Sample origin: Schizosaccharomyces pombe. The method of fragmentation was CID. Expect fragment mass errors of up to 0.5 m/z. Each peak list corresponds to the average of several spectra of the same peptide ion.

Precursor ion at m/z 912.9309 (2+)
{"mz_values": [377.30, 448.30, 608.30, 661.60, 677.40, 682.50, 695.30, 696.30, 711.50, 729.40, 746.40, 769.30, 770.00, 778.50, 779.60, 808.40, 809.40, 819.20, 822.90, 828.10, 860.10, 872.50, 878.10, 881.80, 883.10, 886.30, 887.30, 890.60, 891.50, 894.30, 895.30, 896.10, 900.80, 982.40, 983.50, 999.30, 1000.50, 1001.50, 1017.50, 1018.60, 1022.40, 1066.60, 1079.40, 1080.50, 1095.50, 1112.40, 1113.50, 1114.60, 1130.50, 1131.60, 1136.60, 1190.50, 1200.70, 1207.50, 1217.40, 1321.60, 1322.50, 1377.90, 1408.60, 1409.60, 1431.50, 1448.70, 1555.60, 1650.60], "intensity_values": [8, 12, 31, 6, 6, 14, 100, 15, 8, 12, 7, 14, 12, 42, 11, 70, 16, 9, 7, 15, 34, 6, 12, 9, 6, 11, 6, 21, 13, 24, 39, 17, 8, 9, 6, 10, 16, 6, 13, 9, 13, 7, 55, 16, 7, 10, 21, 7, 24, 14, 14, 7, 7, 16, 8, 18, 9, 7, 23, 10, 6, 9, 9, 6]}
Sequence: GLVFSNQGDVLSC(cam)ASDR
Confidence: 99%
Also possible: none
Molecular formula: C75H121N23O28S; Intensity explained: 65%; Bond coverage: 13 of 16; Protein match: Protein sof1 (sof1, O74340); Protein's organism: Schizosaccharomyces pombe; Order not fixed by the main ion series: G1-L2, D9-V10, S15-D16
Interpreted peaks: 695.30: y6+, 808.40: y7+, 1079.40: y10+, 778.50: y14++, 608.30: y5+, 1130.50: b11+, 1408.60: y13+, 1113.50: b11-NH3+, 1321.60: y12+, 809.40: y7+ M+1, 1000.50: b10-NH3+, 1207.50: y11+, 1080.50: y10+ M+1, 696.30: y6+ M+1, 828.10: y15++, 769.30: y14-H2O++, 1131.60: b11+ M+1, 1017.50: b10+, 1022.40: y9+, 729.40: b7-NH3+, 448.30: y4+, 1409.60: y13+ M+1, 1322.50: y12+ M+1, 1555.60: y14+, 1448.70: b14+, 1018.60: b10+ M+1, 377.30: y3+, 746.40: b7+, 1114.60: b11-NH3+ M+1, 1190.50: y11-NH3+, 1200.70: b12-NH3+, 1001.50: b10-NH3+ M+1, 1650.60: b16+, 677.40: y6-H2O+